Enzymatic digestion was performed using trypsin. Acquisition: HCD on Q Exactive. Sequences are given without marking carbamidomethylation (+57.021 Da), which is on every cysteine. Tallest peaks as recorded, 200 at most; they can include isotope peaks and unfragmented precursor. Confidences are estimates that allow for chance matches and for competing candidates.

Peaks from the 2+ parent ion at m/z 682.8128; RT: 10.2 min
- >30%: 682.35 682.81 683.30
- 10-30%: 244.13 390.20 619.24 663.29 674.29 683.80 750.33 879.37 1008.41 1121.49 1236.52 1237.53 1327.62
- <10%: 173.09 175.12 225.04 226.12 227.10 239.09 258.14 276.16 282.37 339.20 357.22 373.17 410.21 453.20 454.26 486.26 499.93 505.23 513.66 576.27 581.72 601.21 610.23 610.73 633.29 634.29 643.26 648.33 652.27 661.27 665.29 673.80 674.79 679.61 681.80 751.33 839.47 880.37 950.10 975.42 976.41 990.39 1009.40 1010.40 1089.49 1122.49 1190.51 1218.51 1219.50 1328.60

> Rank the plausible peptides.
KDIEESSADNEK
ID confidence: 99%
Next best: nothing close

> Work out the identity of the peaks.
b2-H2O 226.12
b2-NH3 227.10
b2 244.13
y2-H2O 258.14
y2 276.16
b3-H2O 339.20
b3 357.22
y3-NH3 373.17
y3 390.20
b4 486.26
y4 505.23
y5 576.27
y6 663.29
p 2+ 682.81
y7 750.33
y8 879.37
y8 13C 880.37
b9 975.42
y9 1008.41
y10 1121.49
y10 13C 1122.49
a11 1190.51
b11 1218.51
y11-NH3 1219.50
y11 1236.52
y11 13C 1237.53

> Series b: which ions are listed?
b2, b3, b4, b9 and b11.

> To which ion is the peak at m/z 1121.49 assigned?
It is y10 at m/z 1121.49: the last 10 residues (IEESSADNEK), charge 1+.

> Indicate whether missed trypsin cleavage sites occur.
Missed cleavages: 1; C-terminal to K1.